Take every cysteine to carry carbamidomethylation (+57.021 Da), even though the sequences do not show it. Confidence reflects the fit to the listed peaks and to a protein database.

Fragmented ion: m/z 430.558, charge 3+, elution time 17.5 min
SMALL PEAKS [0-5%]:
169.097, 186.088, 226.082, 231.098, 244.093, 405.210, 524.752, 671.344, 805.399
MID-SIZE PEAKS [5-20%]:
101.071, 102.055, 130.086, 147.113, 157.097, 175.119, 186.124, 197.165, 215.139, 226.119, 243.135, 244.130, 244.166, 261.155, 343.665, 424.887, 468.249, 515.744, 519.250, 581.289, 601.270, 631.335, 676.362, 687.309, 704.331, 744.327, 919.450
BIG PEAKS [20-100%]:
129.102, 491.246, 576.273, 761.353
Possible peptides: {"KLENEGKTENK": 0.99}
Modifications: none
Chemical formula: C53H92N16O21
Backbone bonds with an ion: 9 of 10
Protein's organism: Homo sapiens
Annotation: imm. E at 102.055 | y1-H2O at 129.102 | y1-NH3 at 130.086 | y1 at 147.113 | b4²⁺ at 243.135 | y2-NH3 at 244.130 | y2 at 261.155 | precursor-NH3³⁺ at 424.887 | b4-NH3 at 468.249 | y4 at 491.246 | y9-H2O²⁺ at 515.744 | y9²⁺ at 524.752 | y10²⁺ at 581.289 | b6 at 671.344 | y6 at 676.362 | y7 at 805.399 | y8 at 919.450

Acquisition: The biological source of the sample is Homo sapiens. Sample details: material: cell line; strain: PEO4. The protease here was trypsin. Acquired with HCD fragmentation.